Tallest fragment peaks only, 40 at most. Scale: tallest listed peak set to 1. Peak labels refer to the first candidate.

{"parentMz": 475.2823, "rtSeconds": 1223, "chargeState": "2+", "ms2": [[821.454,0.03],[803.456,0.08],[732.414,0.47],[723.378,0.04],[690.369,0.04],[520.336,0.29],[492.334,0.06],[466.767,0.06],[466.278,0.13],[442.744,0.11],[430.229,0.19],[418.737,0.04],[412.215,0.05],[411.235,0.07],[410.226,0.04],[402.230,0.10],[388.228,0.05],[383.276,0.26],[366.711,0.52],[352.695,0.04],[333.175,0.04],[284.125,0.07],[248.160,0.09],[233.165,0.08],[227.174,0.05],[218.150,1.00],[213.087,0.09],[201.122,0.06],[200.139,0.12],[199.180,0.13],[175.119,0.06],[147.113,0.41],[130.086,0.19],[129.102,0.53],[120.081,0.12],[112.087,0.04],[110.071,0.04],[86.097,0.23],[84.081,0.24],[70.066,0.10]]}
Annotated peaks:
147.11	y1
218.15	y2
333.18	y3
430.23	y4
418.74	y7(2+)
227.17	b2
383.28	b3
520.34	b4
732.41	b6
366.71	b6(2+)
803.46	b7
402.23	b7(2+)
129.10	y1-H2O
130.09	y1-NH3
200.14	y2-H2O
201.12	y2-NH3
412.22	y4-H2O
410.23	y7-NH3(2+)
199.18	a2
466.28	p-H2O(2+)
466.77	p-NH3(2+)
213.09	PD internal
284.13	PDA internal
70.07	imm. P
84.08	imm. K-NH3
86.10	imm. L/I
110.07	imm. H
112.09	imm. R-NH3
Peptide: LLRHPDAK [99%]
PTMs: none
Monoisotopic mass: 948.5505 Da
Precursor error: -0.5 ppm
Matched intensity: 87%
Bonds covered: 7 of 7
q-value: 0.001
Protein's organism: Mus musculus
Peptide ends: one end was not made by the enzyme

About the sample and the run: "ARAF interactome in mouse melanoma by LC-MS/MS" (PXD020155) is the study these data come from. Sampled organism(s): Mus musculus. Sample conditions: strain: NRAS-mutated mouse melanoma cells; material: cultured melanoma cells; medium: HAM F-12 with 10% fetal bovine serum; extract: anti-ARAF immunoprecipitation, on-bead tryptic digest. The proteins underwent trypsin digestion. Spectra were recorded on Q Exactive HF-X using HCD fragmentation.